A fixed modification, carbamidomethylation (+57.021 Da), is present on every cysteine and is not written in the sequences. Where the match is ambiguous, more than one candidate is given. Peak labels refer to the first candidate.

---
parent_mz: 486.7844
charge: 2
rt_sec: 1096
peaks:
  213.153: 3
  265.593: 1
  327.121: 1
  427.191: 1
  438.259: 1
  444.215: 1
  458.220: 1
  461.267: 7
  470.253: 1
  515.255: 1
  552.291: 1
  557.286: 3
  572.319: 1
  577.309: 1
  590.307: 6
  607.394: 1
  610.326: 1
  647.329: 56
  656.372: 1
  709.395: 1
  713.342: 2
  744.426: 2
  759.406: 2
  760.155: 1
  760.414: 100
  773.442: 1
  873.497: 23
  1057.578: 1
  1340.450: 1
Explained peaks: {"461.267": "y5", "590.307": "y6 +E", "647.329": "y7 +G", "760.414": "y8 +L", "873.497": "y9 +L"}
Proposed sequence: VLLGESAVGK - 99%
Calculated monoisotopic mass: 971.5651 Da | Mass error: -11.2 ppm | Intensity explained: 85% | Protein match: Rab5 (PDIGIT_LOCUS9224, A0A9W4UJG1) | Protein positions: 25-34 | Taxon: Periconia digitata | Measured neutral mass: 971.554 Da | Order not fixed by the main ion series: S6-K10

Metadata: Species of origin: Periconia digitata. Experimental condition: strain: Y3 (CNCM I-4278); material: mycelium. Digestion of the proteins employed trypsin. For these measurements the instrument was timsTOF Pro.